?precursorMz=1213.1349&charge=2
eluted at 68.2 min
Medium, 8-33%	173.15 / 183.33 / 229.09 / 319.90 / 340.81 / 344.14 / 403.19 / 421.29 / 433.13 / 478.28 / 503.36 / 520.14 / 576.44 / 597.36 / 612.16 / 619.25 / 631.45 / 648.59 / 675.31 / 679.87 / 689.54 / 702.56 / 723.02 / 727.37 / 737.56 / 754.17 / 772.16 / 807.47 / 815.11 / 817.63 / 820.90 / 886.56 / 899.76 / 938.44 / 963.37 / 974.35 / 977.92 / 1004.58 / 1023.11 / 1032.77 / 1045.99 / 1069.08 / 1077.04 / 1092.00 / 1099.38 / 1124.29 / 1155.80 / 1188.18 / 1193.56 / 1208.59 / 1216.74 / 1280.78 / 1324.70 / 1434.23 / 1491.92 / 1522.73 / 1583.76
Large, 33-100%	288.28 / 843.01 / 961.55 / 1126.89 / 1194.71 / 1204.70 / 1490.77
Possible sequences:
1) VEGYVASTKPLSYQGTLIDDIR [90%]
Modifications: none; Chemical formula: C108H173N27O36; Calculated mass: 2424.2537 Da; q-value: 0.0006; Order not fixed by the main ion series: V1-E2, G3-A6, S7-T8, Y13-L17, I18-D19, I21-R22
Ion assignments: 288.28 y2, 403.19 y3, 631.45 y5, 1193.56 y10, 1280.78 y11, 1490.77 y13, 1099.38 y20^2, 229.09 b2, 619.25 b6, 807.47 b8, 1032.77 b10, 727.37 y6-NH3, 421.29 a4, 1004.58 a10, 1491.92 y13 isotope

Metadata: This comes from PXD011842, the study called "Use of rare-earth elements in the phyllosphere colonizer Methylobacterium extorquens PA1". This sample is of Methylorubrum extorquens PA1 origin. Sample details: strain: PA1; material: bacterial cells. The protease here was trypsin. Instrument and fragmentation method: Orbitrap Fusion, HCD. Fragments were measured at unit resolution, so match them within 0.5 m/z.